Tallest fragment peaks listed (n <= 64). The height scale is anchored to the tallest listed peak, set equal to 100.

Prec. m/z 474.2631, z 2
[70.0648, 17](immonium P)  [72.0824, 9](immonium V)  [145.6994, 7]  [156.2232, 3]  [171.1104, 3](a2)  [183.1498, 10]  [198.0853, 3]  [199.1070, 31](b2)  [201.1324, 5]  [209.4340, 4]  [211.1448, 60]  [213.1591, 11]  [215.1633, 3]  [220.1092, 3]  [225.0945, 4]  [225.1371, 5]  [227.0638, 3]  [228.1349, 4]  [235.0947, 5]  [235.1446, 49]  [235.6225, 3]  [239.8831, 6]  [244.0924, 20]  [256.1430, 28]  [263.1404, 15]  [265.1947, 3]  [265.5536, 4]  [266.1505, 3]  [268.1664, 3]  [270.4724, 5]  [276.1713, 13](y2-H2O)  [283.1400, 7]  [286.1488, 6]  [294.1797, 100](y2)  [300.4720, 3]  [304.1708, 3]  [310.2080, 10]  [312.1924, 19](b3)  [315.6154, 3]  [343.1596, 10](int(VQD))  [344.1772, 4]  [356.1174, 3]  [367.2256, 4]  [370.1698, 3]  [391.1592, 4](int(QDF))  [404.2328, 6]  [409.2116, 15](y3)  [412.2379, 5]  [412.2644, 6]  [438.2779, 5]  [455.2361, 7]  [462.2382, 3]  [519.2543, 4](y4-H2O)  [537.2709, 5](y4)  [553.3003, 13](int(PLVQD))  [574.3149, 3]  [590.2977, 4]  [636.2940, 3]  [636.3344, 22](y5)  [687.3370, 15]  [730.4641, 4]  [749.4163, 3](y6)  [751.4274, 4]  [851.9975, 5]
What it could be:
- TPLVQDFK (confidence 98%)
Modifications: none
Molecular formula: C44H70N10O13
Calculated mass: 946.5124 Da
Intensity explained: 41%
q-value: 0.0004
Termini: one end was not made by the enzyme
Order not fixed by the main ion series: T1-P2, F7-K8

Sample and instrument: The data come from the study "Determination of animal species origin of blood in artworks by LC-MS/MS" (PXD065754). Tryptic digestion (2 h, 25 °C, 50 mM NH4HCO3), C18 cleanup, dried; nanoLC on PepMap C18 trap and analytical column, formic acid water/acetonitrile gradient, ESI-Q-TOF MS/MS in positive mode, data-dependent top-10 fragmentation. Recorded for this sample: extract: tryptic peptide digest. The protease here was trypsin. Data acquired on timsTOF HT.